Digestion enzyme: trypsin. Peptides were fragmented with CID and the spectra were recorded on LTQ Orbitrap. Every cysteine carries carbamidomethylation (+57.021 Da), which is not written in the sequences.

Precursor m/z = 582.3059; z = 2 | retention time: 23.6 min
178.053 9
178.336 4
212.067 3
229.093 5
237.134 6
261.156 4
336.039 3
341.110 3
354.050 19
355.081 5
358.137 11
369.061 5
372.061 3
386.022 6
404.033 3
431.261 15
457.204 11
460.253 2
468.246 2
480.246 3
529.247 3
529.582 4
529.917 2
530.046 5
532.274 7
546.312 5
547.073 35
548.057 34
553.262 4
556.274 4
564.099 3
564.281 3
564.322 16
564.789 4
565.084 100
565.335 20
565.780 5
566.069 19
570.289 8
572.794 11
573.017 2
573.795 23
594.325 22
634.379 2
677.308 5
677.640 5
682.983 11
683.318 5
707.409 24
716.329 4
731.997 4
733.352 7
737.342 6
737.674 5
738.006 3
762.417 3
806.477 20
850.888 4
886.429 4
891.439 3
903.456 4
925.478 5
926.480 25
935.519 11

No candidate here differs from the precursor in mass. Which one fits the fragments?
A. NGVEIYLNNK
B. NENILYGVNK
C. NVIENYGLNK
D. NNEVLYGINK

Option D: NNEVLYGINK.

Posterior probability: 99%
Fragment annotation:
261.156: y2
431.261: y4
594.325: y5
707.409: y6
806.477: y7
935.519: y8
229.093: b2
358.137: b3
457.204: b4
570.289: b5
733.352: b6
903.456: b8
212.067: b2-NH3
341.110: b3-NH3
553.262: b5-NH3
716.329: b6-NH3
886.429: b8-NH3
573.795: prec-NH3^2+